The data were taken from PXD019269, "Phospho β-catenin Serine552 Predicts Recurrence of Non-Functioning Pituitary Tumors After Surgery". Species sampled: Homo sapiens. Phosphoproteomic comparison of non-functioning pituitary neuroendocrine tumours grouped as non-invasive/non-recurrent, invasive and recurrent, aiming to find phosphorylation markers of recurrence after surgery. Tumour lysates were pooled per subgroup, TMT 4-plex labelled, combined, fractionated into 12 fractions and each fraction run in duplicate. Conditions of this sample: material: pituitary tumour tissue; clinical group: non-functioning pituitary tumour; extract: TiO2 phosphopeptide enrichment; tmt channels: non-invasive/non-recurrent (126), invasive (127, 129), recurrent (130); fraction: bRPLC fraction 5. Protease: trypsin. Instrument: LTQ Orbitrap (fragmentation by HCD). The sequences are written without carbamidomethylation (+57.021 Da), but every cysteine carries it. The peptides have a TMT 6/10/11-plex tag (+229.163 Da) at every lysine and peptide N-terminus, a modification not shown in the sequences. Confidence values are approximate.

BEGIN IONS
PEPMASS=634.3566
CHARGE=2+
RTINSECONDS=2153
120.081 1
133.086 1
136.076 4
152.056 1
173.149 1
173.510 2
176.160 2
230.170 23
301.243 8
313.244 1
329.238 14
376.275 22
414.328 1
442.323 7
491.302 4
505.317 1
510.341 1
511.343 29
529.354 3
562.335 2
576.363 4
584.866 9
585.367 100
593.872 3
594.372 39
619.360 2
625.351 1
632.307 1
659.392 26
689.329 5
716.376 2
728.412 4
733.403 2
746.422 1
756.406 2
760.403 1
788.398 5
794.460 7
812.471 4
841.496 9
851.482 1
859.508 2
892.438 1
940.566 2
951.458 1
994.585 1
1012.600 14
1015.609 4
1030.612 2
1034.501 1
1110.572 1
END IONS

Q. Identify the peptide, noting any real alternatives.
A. VLS[Phospho]PADK, 99%

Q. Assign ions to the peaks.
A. 230.17 whole tag | 301.24 a1 | 329.24 b1 | 376.28 y1 | 414.33 a2 | 442.32 b2 | 491.30 y2 | 511.34 b3-H3PO4 | 562.34 y3 | 585.37 p-H3PO4++ | 625.35 p-H2O++ | 659.39 y4 | 728.41 y5-H3PO4 | 794.46 b6-H3PO4 | 841.50 y6-H3PO4 | 892.44 b6